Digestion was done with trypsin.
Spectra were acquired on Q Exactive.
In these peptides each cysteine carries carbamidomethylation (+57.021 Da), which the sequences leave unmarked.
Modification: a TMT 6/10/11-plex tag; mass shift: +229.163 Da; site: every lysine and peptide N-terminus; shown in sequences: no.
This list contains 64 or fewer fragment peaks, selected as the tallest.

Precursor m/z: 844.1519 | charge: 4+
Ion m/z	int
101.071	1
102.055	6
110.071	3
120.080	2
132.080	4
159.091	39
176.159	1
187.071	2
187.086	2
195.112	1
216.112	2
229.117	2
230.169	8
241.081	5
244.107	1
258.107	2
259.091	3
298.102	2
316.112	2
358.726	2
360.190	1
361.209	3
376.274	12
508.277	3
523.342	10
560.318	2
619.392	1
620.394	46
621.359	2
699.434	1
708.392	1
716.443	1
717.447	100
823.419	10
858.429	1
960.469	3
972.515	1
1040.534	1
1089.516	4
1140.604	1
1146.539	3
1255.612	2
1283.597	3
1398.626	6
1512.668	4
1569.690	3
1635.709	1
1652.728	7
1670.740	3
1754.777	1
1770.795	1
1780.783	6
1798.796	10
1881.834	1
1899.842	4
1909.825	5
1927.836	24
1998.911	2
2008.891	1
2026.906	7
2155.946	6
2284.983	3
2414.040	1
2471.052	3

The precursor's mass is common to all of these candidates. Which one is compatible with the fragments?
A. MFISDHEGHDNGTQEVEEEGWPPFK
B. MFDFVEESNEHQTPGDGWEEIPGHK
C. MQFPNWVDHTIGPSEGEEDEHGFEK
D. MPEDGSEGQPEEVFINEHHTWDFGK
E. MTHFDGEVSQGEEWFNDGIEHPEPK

The answer is A. Ion matches (b and y): 24 for A, 3 for B, 2 for C, 2 for D and 4 for E.

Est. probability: 99%
Interpreted peaks: y1 376.274 | y2 523.342 | y3 620.394 | y4 717.447 | b1 361.209 | b2 508.277 | b3 621.359 | b4 708.392 | b5 823.419 | b6 960.469 | b7 1089.516 | b8 1146.539 | b9 1283.597 | b10 1398.626 | b11 1512.668 | b12 1569.690 | b13 1670.740 | b14 1798.796 | b15 1927.836 | b16 2026.906 | b17 2155.946 | b18 2284.983 | b19 2414.040 | b20 2471.052 | y4-H2O 699.434 | b13-H2O 1652.728 | b14-H2O 1780.783 | b15-H2O 1909.825 | b16-H2O 2008.891 | a9 1255.612 | a14 1770.795 | a15 1899.842 | a16 1998.911 | EG internal 187.071 | PP internal 195.112 | GW-CO internal 216.112 | EV internal 229.117 | EE-H2O internal 241.081 | GW internal 244.107 | QE internal 258.107 | EE internal 259.091 | EEG-H2O internal 298.102 | EEG internal 316.112 | Q immonium 101.071 | E immonium 102.055 | H immonium 110.071 | F immonium 120.080 | W immonium 159.091 | cleaved tag 230.169